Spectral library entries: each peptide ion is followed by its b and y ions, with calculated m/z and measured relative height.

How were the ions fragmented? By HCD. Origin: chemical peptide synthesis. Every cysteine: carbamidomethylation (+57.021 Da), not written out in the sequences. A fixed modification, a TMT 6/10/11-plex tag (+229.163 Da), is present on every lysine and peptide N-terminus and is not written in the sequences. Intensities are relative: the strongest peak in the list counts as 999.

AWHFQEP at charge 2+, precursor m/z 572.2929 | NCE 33
116.071 ... 150 (y1+)
301.207 ... 60 (b1+)
373.172 ... 20 (y3+)
386.211 ... 390 (b4++)
450.240 ... 999 (b5++)
487.287 ... 220 (b2+)
514.761 ... 829 (b6++)
624.346 ... 749 (b3+)
771.414 ... 330 (b4+)
899.473 ... 100 (b5+)
1028.515 ... 30 (b6+)

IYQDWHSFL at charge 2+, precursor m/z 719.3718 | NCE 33
279.170 ... 30 (y2+)
343.254 ... 90 (b1+)
503.261 ... 120 (y4+)
506.318 ... 60 (b2+)
536.774 ... 609 (b6++)
580.290 ... 709 (b7++)
634.376 ... 80 (b3+)
653.825 ... 130 (b8++)
689.341 ... 90 (y5+)
749.403 ... 999 (b4+)
935.482 ... 579 (b5+)
1072.541 ... 50 (b6+)
1095.489 ... 10 (y8+)

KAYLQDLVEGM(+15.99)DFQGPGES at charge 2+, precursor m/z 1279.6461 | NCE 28
389.167 ... 430 (y4+)
446.188 ... 529 (y5+)
574.247 ... 270 (y6+)
587.428 ... 150 (b1+)
658.465 ... 110 (b2+)
721.315 ... 170 (y7+)
759.950 ... 110 (b9++)
821.529 ... 70 (b3+)
861.979 ... 100 (b11++)
919.492 ... 450 (b12++)
934.613 ... 110 (b4+)
993.026 ... 260 (b13++)
1040.399 ... 180 (y10+)
1057.056 ... 999 (b14++)
1062.671 ... 120 (b5+)
1085.566 ... 649 (b15++)
1162.604 ... 160 (b17++)
1169.442 ... 140 (y11+)
1177.698 ... 430 (b6+)
1227.125 ... 649 (b18++)
1290.782 ... 200 (b7+)
1389.851 ... 480 (b8+)
1518.893 ... 240 (b9+)